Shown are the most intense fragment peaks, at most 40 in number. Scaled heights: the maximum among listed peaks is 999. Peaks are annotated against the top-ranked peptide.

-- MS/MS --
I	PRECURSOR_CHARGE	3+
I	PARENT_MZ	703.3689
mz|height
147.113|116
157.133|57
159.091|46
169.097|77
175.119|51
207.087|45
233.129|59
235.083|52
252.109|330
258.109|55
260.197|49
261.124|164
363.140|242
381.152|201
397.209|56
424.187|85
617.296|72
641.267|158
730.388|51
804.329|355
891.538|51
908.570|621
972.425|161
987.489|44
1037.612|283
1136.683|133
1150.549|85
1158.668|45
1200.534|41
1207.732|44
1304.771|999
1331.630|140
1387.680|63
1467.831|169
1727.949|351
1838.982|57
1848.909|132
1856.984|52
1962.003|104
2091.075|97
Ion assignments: 147.11 = y1, 260.20 = y2, 908.57 = y9, 1037.61 = y10, 1136.68 = y11, 1207.73 = y12, 1304.77 = y13, 1467.83 = y14, 1727.95 = y16, 1856.98 = y17, 252.11 = b2, 381.15 = b3, 641.27 = b5, 804.33 = b6, 972.43 = b8, 1200.53 = b10, 1848.91 = b17, 1962.00 = b18, 891.54 = y9-NH3, 1838.98 = y17-H2O, 235.08 = b2-NH3, 363.14 = b3-H2O, 169.10 = int(PA), 233.13 = int(PY-CO), 261.12 = int(PY), 397.21 = int(PAVE), 424.19 = int(PYY)
Candidate: HNEPYYPAVEPARPVGALK (confidence 0.99)
Chemical formula: C97H146N26O27
Calculated mass: 2107.0851 Da
Error: -0.1 ppm
Bond coverage: 10 of 18
Source protein: Fatty acid oxidation complex subunit alpha (fadB, A0ABD0BWD2)
Taxon: Enterobacter cloacae
Residues whose order the peaks leave open: H1-N2, P4-Y5, P11-A17

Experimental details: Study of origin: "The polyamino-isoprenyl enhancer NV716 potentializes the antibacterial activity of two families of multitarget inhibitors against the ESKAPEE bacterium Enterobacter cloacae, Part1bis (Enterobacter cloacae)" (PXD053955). The biological source of the sample is Enterobacter cloacae. The sample: strain: ATCC 23355; material: cell lysate; extract: streptavidin enrichment of click-labelled proteins. Protease: trypsin. Mass spectrometer used: Q Exactive Plus. Fragment peaks have been charge-reduced to 1+ wherever their charge could be determined.